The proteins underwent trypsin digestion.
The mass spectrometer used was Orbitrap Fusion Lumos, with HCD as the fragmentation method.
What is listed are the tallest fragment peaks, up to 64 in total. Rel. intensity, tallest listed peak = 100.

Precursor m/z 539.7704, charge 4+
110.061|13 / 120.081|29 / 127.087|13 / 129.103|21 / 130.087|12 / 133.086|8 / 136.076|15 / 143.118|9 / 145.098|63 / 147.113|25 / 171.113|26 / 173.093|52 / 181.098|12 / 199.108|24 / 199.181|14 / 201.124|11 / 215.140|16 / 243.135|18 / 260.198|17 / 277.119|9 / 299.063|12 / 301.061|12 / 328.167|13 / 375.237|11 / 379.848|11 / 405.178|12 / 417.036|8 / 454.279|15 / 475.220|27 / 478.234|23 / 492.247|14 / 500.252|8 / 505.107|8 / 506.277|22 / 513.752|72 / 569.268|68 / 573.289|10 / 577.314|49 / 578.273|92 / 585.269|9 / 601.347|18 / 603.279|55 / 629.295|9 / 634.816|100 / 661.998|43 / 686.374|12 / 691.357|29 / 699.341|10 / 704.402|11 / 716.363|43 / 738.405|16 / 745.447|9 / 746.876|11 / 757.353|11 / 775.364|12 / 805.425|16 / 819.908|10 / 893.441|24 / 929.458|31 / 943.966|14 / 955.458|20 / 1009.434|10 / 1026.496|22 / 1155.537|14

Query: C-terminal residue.
Residue: lysine (K).

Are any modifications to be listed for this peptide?
Yes, list carbamidomethylation on C13.

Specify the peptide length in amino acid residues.
Residue count: 19.

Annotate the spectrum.
120.081	imm(F)
129.103	y1-H2O
130.087	y1-NH3
145.098	a2
147.113	y1
171.113	TP-CO internal
173.093	b2
181.098	TP-H2O internal
199.108	TP internal
215.140	LE-CO internal
243.135	LE internal
260.198	y2
277.119	FE internal
405.178	FEQ internal
454.279	y4
475.220	PTFE internal
478.234	y8 2+
500.252	b5-H2O
513.752	y9 2+
569.268	y10-H2O 2+
578.273	y10 2+
601.347	y5
603.279	PTFEQ internal
629.295	b6-H2O
634.816	y11 2+
661.998	y17 3+
691.357	y12 2+
716.363	PTFEQL internal
738.405	y6
746.876	y13-NH3 2+
757.353	b7-H2O
775.364	b7
819.908	y14 2+
893.441	y15 2+
943.966	y16 2+
955.458	y8
1026.496	y9
1155.537	y10

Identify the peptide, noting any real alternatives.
{"ATPTFEQLLEAGC(cam)HFGHLK": "99%"}

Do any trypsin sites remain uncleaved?
No missed cleavages.

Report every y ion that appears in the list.
y1, y2, y4, y5, y6, y8, y9, y10, y11, y12, y14, y15, y16 and y17.